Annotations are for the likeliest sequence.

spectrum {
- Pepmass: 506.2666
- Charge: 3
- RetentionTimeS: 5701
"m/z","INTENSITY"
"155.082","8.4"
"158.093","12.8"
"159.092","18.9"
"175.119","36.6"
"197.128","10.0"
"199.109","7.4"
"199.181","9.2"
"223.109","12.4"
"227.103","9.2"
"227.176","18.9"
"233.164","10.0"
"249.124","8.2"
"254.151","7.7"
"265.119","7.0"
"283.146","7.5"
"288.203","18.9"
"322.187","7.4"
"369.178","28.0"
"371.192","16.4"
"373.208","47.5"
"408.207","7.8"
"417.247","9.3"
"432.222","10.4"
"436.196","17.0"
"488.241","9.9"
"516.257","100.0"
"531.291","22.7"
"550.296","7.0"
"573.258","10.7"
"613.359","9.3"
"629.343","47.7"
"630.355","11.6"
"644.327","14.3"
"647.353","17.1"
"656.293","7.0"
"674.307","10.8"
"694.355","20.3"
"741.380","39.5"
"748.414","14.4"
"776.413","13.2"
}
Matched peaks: 373.208 y3 +PEK, 488.241 y4 +D, 644.327 y6 +GV, 741.380 y7 +P, 371.192 y7^2, 516.257 b4, 629.343 b5 +I, 776.413 b6 +F, 748.414 a6, 155.082 internal PG, 199.109 internal PE-CO, 227.103 internal PE, 254.151 internal PGV, 369.178 internal PGVD
Plausible peptides:
#1 RFPDIFPGVDPEK (99%)
Mods: none
Calculated mass: 1515.7722 Da
Matched intensity: 52%
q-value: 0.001
Protein's organism: Bombyx mori
Observed mass: 1515.778 Da
Order taken from the database: R1-D4, G8-V9, P11-K13

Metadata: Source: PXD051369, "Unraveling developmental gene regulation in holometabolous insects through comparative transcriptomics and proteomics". Sample organism: Bombyx mori. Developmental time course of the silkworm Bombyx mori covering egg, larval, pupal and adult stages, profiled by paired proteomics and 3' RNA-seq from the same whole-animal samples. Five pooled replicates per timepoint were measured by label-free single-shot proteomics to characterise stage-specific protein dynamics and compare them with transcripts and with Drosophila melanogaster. Experimental condition: material: whole animal; time: egg, freshly laid (white); stage: egg. Peptides were produced with trypsin as the protease. Instrument and fragmentation method: Orbitrap Exploris 480, HCD.